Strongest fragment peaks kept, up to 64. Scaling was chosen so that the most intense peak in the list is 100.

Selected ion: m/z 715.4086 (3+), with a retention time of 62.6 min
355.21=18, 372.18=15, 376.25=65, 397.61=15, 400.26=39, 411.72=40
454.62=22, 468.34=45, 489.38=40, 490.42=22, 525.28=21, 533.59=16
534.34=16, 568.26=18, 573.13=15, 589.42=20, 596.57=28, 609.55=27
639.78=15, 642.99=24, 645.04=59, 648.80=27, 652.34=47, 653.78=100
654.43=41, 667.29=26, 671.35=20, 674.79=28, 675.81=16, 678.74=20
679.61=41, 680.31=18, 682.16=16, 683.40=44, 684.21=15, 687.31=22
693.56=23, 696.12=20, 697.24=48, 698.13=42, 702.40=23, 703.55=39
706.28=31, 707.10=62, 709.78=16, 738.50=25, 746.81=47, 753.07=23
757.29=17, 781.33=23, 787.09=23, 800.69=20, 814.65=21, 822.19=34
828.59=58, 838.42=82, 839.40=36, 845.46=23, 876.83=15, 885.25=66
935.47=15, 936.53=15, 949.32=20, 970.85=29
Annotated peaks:
- 376.25: y1 +K(tmt)
- 489.38: y2 +I
- 652.34: y3 +Y
- 781.33: y4 +E
- 838.42: y5 +G
- 355.21: b4(2+)
- 411.72: b5(2+) +I
- 935.47: b6 +I
- 468.34: b6(2+)
- 525.28: b7(2+) +N
- 589.42: b8(2+) +Q
- 653.78: b9(2+) +E
- 746.81: b11(2+) +GE
- 828.59: b12(2+) +Y
- 885.25: b13(2+) +I
- 839.40: y5+i
Sequence: HK(tmt)DVIINQEGEYIK(tmt) [99%]
Modifications: a TMT 6/10/11-plex tag on K2 and a TMT 6/10/11-plex tag on K14 | Elemental formula: C91[13C]8H160N22[15N]2O28 | Bonds covered: 10 of 13 | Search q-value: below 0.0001 | Protein's organism: Homo sapiens

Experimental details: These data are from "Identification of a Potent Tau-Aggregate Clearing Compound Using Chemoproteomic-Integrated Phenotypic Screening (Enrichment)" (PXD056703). In terms of species, the sample is from Homo sapiens. Sample details: strain: SH-SY5Y; material: cell lysate; extract: streptavidin enrichment of probe-labelled proteins. The peptides result from digestion with trypsin. The peptide ions were fragmented by CID; the mass spectrometer was Orbitrap Fusion Lumos. Fragment masses are of low resolution, good to about 0.5 m/z.